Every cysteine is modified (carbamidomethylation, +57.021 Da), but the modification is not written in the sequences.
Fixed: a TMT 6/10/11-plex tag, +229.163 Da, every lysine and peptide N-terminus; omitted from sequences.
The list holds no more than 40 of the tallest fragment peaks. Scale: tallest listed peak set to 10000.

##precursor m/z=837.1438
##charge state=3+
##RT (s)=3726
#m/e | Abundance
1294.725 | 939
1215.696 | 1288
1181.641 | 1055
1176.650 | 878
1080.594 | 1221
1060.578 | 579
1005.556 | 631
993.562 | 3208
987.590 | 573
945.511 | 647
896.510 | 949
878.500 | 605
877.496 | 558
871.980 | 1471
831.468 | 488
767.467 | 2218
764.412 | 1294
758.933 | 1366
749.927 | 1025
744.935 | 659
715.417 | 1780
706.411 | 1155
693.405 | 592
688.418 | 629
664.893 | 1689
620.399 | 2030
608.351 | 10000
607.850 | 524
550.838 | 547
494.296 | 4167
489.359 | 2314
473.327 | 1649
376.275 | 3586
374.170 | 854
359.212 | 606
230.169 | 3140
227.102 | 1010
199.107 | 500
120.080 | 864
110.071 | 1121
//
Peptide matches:
#1 EGVKDIDITSPEFMIK: 99%
Mods: only the fixed ones
Error: -0.9 ppm
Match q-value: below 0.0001
Protein match: AHNAK nucleoprotein (Ahnak, E9Q616)
Species: Mus musculus
Residues the ladder does not order: G2-D5
Ions assigned:
120.080 → F immonium
199.107 → int PE-CO
227.102 → int PE
230.169 → whole tag
359.212 → b1
374.170 → int PEF
376.275 → y1
489.359 → y2
494.296 → b5^2
550.838 → b6^2
608.351 → b7^2
620.399 → y3
664.893 → b8^2
706.411 → b9-H2O^2
715.417 → b9^2
749.927 → b10-H2O^2
758.933 → b10^2
767.467 → y4
831.468 → prec-NH3^3
871.980 → b12^2
878.500 → y5-H2O
896.510 → y5
945.511 → b13^2
987.590 → b5
993.562 → y6
1080.594 → y7
1181.641 → y8
1215.696 → b7
1294.725 → y9

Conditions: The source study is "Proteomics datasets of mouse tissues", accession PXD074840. The sample was prepared from Mus musculus. Digestion of the proteins employed trypsin. Fragment spectra were generated by HCD and measured on Orbitrap Exploris 240.